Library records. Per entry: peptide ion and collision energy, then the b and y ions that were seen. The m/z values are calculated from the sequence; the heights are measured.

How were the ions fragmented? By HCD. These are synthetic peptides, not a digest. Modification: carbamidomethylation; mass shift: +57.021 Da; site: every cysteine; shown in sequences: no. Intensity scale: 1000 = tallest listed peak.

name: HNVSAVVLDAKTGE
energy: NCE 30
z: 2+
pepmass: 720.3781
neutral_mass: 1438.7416
MZ: [252.11, 351.18, 434.22, 505.26, 509.25, 608.32, 618.34, 707.38, 832.44, 931.51, 935.49, 1006.53, 1089.58, 1188.65, 1302.69]
rel: [1000, 240, 250, 250, 310, 510, 200, 210, 160, 200, 250, 190, 180, 540, 250]
annotation: ["b2", "b3", "y4", "y5", "b5", "b6", "b12++", "b7", "y8", "y9", "b9", "b10", "y11", "y12", "y13"]

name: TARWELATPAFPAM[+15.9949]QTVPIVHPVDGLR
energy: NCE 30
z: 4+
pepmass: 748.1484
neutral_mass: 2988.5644
MZ: [175.12, 329.19, 345.22, 397.22, 460.25, 465.25, 513.77, 526.62, 549.29, 551.82, 582.65, 601.36, 631.67, 644.32, 651.88, 656.37, 687.70, 757.40, 789.43, 793.43, 824.95, 828.44, 873.47, 929.48, 947.01, 1026.54, 1031.05, 1097.57, 1102.64, 1244.64]
rel: [121, 30, 212, 121, 30, 91, 91, 30, 91, 424, 1000, 30, 242, 273, 61, 879, 91, 182, 121, 303, 91, 242, 576, 545, 30, 30, 30, 485, 788, 606]
annotation: ["y1", "b3", "y3", "y7++", "y4", "b8++", "b9++", "y14+++", "b10++", "y10++", "y16+++", "y11++", "y17+++", "b5", "y12++", "y6", "y19+++", "b6", "y14++", "y7", "y15++", "b7", "y16++", "b8", "y17++", "b9", "y19++", "b10", "y10", "b11"]

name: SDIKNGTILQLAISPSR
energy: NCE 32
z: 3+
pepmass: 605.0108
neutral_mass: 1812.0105
MZ: [175.12, 203.07, 280.16, 316.15, 358.68, 359.20, 415.22, 444.25, 446.24, 471.77, 535.80, 558.29, 559.32, 592.34, 628.37, 630.36, 716.36, 727.91, 743.44, 829.44, 871.50, 942.53, 984.58, 1070.58, 1254.71]
rel: [70, 50, 10, 30, 10, 190, 30, 20, 530, 90, 100, 30, 770, 90, 20, 1000, 120, 30, 560, 400, 270, 130, 40, 170, 10]
annotation: ["y1", "b2", "y5++", "b3", "b7++", "y3", "b8++", "b4", "y4", "b9++", "b10++", "b5", "y5", "b11++", "y12++", "y6", "b7", "b14++", "y7", "b8", "y8", "b9", "y9", "b10", "b12"]

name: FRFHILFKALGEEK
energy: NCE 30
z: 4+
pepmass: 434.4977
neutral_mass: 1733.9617
MZ: [147.11, 276.16, 288.16, 294.66, 304.18, 351.20, 387.56, 387.72, 405.20, 407.74, 425.26, 451.25, 461.26, 462.22, 477.94, 481.27, 487.28, 517.80, 530.29, 545.32, 574.34, 575.30, 580.84, 588.30, 646.34, 701.39, 730.41, 774.44, 814.47, 921.50, 961.54]
rel: [260, 190, 80, 330, 50, 220, 170, 80, 30, 220, 80, 40, 190, 740, 80, 110, 50, 270, 30, 70, 80, 320, 180, 1000, 350, 180, 30, 170, 170, 70, 110]
annotation: ["y1", "y2", "y5++", "b4++", "b2", "b5++", "b9+++", "y7++", "y3", "b6++", "b10+++", "b3", "y8++", "y4", "y12+++", "b7++", "b12+++", "y9++", "b13+++", "b8++", "y10++", "y5", "b9++", "b4", "y6", "b5", "b12++", "y7", "b6", "y8", "b7"]